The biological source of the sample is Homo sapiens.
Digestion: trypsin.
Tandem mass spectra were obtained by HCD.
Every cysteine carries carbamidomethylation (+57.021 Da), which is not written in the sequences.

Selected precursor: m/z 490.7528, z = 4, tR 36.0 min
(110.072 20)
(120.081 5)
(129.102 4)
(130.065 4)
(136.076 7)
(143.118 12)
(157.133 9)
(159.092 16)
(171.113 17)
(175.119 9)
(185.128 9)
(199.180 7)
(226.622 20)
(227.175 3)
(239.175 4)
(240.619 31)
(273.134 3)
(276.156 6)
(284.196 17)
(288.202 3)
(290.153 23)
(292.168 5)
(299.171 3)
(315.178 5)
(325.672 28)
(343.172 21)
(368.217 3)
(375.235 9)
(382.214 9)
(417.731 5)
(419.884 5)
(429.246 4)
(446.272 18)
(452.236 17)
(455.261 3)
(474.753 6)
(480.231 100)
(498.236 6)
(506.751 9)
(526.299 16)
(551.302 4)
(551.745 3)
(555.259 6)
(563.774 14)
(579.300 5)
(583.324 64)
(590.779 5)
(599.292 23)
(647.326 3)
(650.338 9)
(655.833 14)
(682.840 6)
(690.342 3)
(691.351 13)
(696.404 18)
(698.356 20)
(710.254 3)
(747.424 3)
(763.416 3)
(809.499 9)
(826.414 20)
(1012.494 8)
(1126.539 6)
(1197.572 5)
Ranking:
  RGEHVALANWQN[Deamidated]HASLR - 98%
Theoretical neutral mass: 1958.9823 Da
Matched intensity: 75%
Protein match: Translation initiation factor eIF2B subunit delta (EIF2B4, Q9UI10)
Position in protein: 467-483
Observed mass: 1958.982 Da
Order not fixed by the main ion series: R1-E3
Annotated peaks: 110.072 is imm H, 143.118 is int VA-28, 157.133 is int AL-28, 159.092 is imm W, 171.113 is int VA, 175.119 is y1, 185.128 is int AL, 240.619 is b4^2, 284.196 is int VAL, 288.202 is y2, 290.153 is b5^2, 292.168 is y5^2, 299.171 is int LAN, 315.178 is a3, 325.672 is b6^2, 343.172 is b3, 375.235 is y3, 382.214 is b7^2, 417.731 is b8^2, 429.246 is y4-17, 446.272 is y4, 452.236 is a4, 474.753 is b9^2, 480.231 is b4, 498.236 is y8-17^2, 506.751 is y8^2, 551.302 is a5, 555.259 is y9-17^2, 563.774 is y9^2, 579.300 is b5, 590.779 is y10-17^2, 599.292 is y10^2, 647.326 is y11-17^2, 650.338 is b6, 655.833 is y11^2, 682.840 is y12-17^2, 691.351 is y12^2, 698.356 is y6, 763.416 is b7, 826.414 is y7, 1012.494 is y8, 1126.539 is y9, 1197.572 is y10